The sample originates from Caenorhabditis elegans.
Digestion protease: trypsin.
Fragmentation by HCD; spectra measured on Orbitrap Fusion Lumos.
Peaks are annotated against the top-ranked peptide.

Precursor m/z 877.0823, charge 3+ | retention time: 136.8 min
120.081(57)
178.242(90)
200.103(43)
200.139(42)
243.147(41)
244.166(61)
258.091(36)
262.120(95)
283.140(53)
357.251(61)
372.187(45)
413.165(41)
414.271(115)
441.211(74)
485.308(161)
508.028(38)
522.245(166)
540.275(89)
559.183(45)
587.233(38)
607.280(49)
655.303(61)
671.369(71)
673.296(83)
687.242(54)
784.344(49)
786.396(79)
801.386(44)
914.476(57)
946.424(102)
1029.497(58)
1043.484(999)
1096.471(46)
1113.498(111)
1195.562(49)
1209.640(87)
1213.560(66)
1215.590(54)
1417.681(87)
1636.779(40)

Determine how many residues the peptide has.
Length: 25 residues.

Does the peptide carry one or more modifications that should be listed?
Yes. Modification list: carbamidomethylation on C17.

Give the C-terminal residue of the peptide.
Lysine, symbol K.

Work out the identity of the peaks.
m/z 357.25: y3
m/z 414.27: y4
m/z 485.31: y5
m/z 671.37: y7
m/z 786.40: y8
m/z 946.42: y9
m/z 1043.48: y10
m/z 522.25: y10^2
m/z 1417.68: y13
m/z 200.10: b3
m/z 372.19: b5
m/z 673.30: b7
m/z 1113.50: b11
m/z 1096.47: b11-NH3
m/z 258.09: int. PC(cam)
m/z 262.12: int. FN
m/z 441.21: int. PTNQ
m/z 540.28: int. PTNQV
m/z 559.18: int. PC(cam)DAD
m/z 120.08: Imm-F

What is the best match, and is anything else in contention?
AAGATWDPTNQVFNIPC(cam)DADAGPIK - 0.99